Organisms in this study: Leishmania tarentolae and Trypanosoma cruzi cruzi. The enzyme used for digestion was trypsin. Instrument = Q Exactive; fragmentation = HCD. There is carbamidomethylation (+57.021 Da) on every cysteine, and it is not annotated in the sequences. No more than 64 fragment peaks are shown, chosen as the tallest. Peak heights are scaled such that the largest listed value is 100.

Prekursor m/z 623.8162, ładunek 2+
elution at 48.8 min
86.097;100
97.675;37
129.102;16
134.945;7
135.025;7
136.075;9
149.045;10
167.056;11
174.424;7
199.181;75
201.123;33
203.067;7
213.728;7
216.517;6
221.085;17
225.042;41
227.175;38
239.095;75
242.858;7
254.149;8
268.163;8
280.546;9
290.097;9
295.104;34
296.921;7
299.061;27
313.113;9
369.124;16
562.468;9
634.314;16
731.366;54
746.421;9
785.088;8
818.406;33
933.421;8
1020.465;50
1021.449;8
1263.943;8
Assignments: 634.314 (y6), 731.366 (y7), 818.406 (y8), 933.421 (y9), 1020.465 (y10), 227.175 (b2), 199.181 (a2), 201.123 (LS internal), 203.067 (SD internal), 290.097 (SDS internal), 86.097 (imm(L/I))
Peptide candidates:
* LLSDSPPSSTSR | fairly confident, 90%
Modifications: none
Elemental formula: C51H87N15O21
Monoisotopic mass: 1245.6201 Da
Precursor error: -1.8 ppm
Matched intensity: 50%
From protein: Uncharacterized protein (LtaPh_2416000, A0A640KHH7)
Precursor neutral mass: 1245.618 Da
Stretches of unproven order: P7-R12